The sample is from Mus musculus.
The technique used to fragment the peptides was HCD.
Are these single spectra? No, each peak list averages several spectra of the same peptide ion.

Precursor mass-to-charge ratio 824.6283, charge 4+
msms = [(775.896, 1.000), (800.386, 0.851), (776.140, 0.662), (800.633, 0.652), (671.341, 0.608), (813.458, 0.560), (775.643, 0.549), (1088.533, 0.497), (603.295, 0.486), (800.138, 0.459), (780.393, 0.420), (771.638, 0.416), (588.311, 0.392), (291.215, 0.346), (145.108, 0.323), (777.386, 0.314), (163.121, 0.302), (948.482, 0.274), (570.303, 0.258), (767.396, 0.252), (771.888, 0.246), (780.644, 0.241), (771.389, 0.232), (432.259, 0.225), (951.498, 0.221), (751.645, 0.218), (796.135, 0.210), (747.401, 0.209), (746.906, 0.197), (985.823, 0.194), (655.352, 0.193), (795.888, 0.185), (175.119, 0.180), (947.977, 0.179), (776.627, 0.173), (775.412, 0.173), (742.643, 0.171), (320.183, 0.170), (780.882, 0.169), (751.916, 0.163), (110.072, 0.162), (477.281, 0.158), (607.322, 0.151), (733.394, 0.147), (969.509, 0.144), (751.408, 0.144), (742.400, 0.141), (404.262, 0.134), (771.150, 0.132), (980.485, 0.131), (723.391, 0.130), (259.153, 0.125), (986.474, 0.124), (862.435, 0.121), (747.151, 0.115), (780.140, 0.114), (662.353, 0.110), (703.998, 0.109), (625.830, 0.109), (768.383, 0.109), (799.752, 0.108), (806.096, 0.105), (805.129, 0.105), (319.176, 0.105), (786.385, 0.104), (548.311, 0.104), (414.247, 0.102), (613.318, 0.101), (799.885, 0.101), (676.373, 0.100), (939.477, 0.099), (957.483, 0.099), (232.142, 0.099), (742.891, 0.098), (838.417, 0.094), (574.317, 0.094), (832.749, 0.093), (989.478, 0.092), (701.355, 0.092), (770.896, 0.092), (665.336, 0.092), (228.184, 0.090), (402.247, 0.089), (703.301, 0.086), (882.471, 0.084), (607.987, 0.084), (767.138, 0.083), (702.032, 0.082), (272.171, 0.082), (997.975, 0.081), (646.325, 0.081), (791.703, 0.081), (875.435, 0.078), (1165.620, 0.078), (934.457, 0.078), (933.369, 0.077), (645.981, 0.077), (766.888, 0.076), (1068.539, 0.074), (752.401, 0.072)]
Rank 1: (itraq4)-NTC(cam)NS(ph)TEK(itraq4)PEELVRT(ph)PEEANAGEK(itraq4) 45%; else (itraq4)-NT(ph)C(cam)NSTEK(itraq4)PEELVRT(ph)PEEANAGEK(itraq4) 40%; else (itraq4)-NTC(cam)NST(ph)EK(itraq4)PEELVRT(ph)PEEANAGEK(itraq4) 5%
Protein: CapZ-interacting protein (Rcsd1, Q3UZA1)
Position in protein: 242-265
Taxon: Mus musculus
Peak assignments (top candidate): y1+ (291.215), y3+ (477.281), y4+ (548.311), y5+ (662.353), y6+ (733.394), y7+ (862.435), y9+ (1088.533), b1+ (259.153), y2-H2O+ (402.247), y16-H3PO4++ (947.977), b5-H3PO4+ (703.301), b7-H3PO4+ (933.369), b8-H3PO4++ (603.295), precursor-H3PO4++++ (800.138), cleaved tag (145.108), precursor-H3PO4++++ isotope (800.386), precursor-H3PO4++++ 2nd isotope (800.633), y16-H3PO4++ isotope (948.482)